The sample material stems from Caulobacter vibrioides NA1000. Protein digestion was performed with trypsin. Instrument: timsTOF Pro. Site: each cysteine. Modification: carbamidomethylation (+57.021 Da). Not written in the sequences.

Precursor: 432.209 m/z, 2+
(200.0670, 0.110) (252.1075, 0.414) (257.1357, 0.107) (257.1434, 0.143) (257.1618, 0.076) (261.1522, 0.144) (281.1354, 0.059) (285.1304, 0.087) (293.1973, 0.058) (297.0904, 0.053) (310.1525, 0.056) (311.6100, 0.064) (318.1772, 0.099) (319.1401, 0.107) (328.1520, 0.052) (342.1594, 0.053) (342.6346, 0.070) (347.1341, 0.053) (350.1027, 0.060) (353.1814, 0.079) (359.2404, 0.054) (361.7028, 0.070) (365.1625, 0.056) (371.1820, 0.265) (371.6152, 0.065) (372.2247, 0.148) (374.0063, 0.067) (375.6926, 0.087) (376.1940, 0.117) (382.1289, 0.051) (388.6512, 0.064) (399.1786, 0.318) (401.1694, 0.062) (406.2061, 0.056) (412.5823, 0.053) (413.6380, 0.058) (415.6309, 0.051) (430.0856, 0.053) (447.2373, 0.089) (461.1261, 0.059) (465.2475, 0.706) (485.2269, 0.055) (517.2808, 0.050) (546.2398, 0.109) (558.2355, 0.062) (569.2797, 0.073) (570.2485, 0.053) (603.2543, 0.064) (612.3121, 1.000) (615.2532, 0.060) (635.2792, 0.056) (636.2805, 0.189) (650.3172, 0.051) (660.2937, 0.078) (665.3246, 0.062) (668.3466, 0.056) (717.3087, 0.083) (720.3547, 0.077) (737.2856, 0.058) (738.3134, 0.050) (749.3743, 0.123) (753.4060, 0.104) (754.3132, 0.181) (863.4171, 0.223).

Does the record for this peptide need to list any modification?
No modification to report.

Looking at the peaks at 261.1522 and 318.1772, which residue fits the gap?
The gap equals 57.0250 and corresponds to glycine (G), which has a residue mass of 57.0215.

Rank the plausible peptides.
GGHFFGGGK
Confidence: 99%

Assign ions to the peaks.
252.11: b3; 261.15: y3; 318.18: y4; 319.14: internal FGGG; 371.18: a4; 399.18: b4; 465.25: y5; 546.24: b5; 612.31: y6; 660.29: b7; 717.31: b8; 749.37: y7; 863.42: precursor